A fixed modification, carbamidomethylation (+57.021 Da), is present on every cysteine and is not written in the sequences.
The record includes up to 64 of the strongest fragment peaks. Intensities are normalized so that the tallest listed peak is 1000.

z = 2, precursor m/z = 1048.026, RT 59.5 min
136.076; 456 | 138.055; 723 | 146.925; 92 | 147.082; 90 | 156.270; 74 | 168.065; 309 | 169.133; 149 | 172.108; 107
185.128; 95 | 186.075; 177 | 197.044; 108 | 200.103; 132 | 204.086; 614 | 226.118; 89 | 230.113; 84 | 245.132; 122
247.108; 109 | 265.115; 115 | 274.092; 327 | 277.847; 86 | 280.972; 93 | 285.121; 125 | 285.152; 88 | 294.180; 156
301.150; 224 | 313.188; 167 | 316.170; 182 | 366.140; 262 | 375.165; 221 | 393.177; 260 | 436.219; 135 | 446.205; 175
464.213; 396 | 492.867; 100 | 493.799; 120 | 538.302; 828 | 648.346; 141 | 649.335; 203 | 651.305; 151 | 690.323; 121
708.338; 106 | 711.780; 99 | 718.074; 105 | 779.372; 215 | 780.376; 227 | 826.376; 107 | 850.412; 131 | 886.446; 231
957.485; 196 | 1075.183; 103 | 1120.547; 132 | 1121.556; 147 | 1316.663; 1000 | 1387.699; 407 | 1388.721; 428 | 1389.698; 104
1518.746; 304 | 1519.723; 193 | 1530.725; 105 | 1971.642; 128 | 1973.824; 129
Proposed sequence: YTQALMAPVYAGYQPFFK
Reliability: 99%
Formula: C102H143N21O25S
Intensity explained: 56%
Backbone bonds with an ion: 11 of 17
From protein: Matrix metalloproteinase-19 (Mmp19, Q9JHI0)
Position in protein: 226-243
Taxon: Mus musculus
Observed mass: 2094.037 Da
Residues whose order the peaks leave open: Y1-T2, P8-V9, G12-Q14, P15-F16, F17-K18
Fragment annotation: 136.08 Imm-Y | 172.11 QA-CO internal | 185.13 AL internal | 200.10 QA internal | 226.12 QP internal | 230.11 TQ internal | 245.13 LM internal | 247.11 b2-H2O | 265.12 b2 | 294.18 y2 | 301.15 TQA internal | 313.19 QAL internal | 316.17 ALM internal | 375.17 b3-H2O | 393.18 b3 | 436.22 a4 | 446.21 b4-H2O | 464.21 b4 | 538.30 y4 | 649.34 y5-NH3 | 690.32 b6-H2O | 708.34 b6 | 779.37 b7 | 886.45 y7 | 957.49 y8 | 1120.55 y9 | 1121.56 y9 M+1 | 1316.66 y11 | 1387.70 y12 | 1518.75 y13

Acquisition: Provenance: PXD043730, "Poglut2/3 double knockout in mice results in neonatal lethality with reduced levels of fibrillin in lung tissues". The biological material was derived from Mus musculus. The protease used was trypsin. Run on Q Exactive, fragmented with HCD.